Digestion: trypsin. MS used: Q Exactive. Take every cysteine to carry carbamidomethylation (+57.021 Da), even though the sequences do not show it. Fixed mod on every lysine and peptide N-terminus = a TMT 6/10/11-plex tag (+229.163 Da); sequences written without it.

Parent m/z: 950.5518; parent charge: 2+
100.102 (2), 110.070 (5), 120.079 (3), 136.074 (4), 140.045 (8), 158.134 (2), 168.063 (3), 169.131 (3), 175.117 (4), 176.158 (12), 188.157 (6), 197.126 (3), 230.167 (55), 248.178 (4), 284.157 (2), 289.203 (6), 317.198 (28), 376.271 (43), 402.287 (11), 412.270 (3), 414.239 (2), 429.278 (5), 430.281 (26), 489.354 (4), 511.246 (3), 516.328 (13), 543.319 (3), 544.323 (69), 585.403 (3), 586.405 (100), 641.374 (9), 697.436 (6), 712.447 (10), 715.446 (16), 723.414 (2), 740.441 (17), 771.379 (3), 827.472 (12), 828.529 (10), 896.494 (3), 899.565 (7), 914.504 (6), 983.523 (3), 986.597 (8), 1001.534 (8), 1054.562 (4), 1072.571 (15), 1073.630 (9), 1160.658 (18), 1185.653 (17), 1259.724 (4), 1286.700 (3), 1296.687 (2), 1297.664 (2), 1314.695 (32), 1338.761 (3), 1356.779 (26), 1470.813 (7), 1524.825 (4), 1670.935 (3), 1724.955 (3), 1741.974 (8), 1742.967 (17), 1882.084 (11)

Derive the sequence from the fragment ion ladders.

The precursor ion (m/z 950.5518, charge 2+) has a neutral mass of 1899.089 Da.

Take water plus a proton (19.018) as the start and read the y series from the C-terminus:
y1 376.271: +357.253 = K(+229.16)
y2 489.354: +113.083 = L/I
y3 586.405: +97.051 = P
y4 715.446: +129.041 = E
y5 828.529: +113.083 = L/I
y6 899.565: +71.036 = A
y7 986.597: +87.032 = S
y8 1073.630: +87.033 = S
y9 1160.658: +87.028 = S
y10 1259.724: +99.066 = V
y11 1356.779: +97.055 = P
y12 1470.813: +114.034 = N
The last y ion falls 429.28 short of MH+, which corresponds to tentatively L/I + S, or T + V, after taking off the terminal +229.16, order unknown

b ions in order from the N-terminus, measured from a proton (1.007):
b1 317.198: +316.191 = S with the terminal +229.16
b2 430.281: +113.083 = L/I
b3 544.323: +114.042 = N
b4 641.374: +97.051 = P
b5 740.441: +99.067 = V
b6 827.472: +87.031 = S
b7 914.504: +87.032 = S
b8 1001.534: +87.030 = S
b9 1072.571: +71.037 = A
b10 1185.653: +113.082 = L/I
b11 1314.695: +129.042 = E
b13 1524.825: +210.130 = tentatively L/I + P, order unknown
The whole peptide (MH+ - H2O) lies 357.26 above the last b ion, matching K(+229.16)

Assigned peptide SLNPVSSSALEPLK, theoretical mass 1899.108 Da. The masses do not tell L from I, so that choice is not read from the ladders.

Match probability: 99%
Identified fragments: y3 586.405; b3 544.323; cleaved tag 230.167; y1 376.271; b11 1314.695; b1 317.198; b2 430.281; y11 1356.779; y9 1160.658; b10 1185.653; b5 740.441; y4 715.446; b9 1072.571; a3 516.328; b6 827.472; a2 402.287; a5 712.447; y5 828.529; b4 641.374; y8 1073.630; y7 986.597; b8 1001.534; y6 899.565; y12 1470.813; y4-H2O 697.436; a1 289.203; b7 914.504; y2 489.354; b13 1524.825; b9-H2O 1054.562; y10 1259.724; b8-H2O 983.523; int(PV-CO) 169.131; b7-H2O 896.494; a11 1286.700; b2-H2O 412.270; int(PV) 197.126; y11-H2O 1338.761; b11-H2O 1296.687; b11-NH3 1297.664; b5-NH3 723.414; int(PVS) 284.157